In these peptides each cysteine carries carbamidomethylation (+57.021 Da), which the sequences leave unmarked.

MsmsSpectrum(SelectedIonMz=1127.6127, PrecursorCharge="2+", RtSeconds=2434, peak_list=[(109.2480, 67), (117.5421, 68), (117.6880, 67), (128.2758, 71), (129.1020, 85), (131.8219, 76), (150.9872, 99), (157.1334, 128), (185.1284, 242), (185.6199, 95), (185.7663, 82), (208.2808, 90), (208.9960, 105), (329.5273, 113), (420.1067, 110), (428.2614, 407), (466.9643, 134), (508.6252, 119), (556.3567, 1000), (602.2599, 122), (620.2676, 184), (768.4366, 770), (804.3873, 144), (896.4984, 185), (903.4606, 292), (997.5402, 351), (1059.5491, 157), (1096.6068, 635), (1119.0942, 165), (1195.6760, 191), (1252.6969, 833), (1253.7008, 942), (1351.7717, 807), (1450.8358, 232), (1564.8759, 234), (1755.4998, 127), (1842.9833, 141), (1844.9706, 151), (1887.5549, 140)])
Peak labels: [(157.1334, "a2"), (185.1284, "b2"), (428.2614, "y4"), (556.3567, "y5"), (768.4366, "y7"), (804.3873, "b8"), (896.4984, "y8"), (903.4606, "b9"), (997.5402, "y9"), (1059.5491, "b11"), (1096.6068, "y10"), (1119.0942, "precursor-NH3++"), (1195.6760, "y11"), (1252.6969, "y12"), (1253.7008, "y12 iso1"), (1351.7717, "y13"), (1450.8358, "y14"), (1564.8759, "y15")]
Candidates:
1. ALVEGGYNVVGVVTQPDKPVGR 0.99
PTMs: none | Elemental formula: C100H164N28O31 | Error: -0.4 ppm | Share of listed intensity explained: 77% | Bonds covered: 12 of 21 | Measured neutral mass: 2253.211 Da

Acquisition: Biological source: Prevotella intermedia ATCC 25611 = DSM 20706. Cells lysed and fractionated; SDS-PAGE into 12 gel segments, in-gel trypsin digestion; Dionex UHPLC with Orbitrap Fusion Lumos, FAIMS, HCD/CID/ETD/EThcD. Peptides were produced with trypsin as the protease. The measurements were made on Orbitrap Fusion Lumos.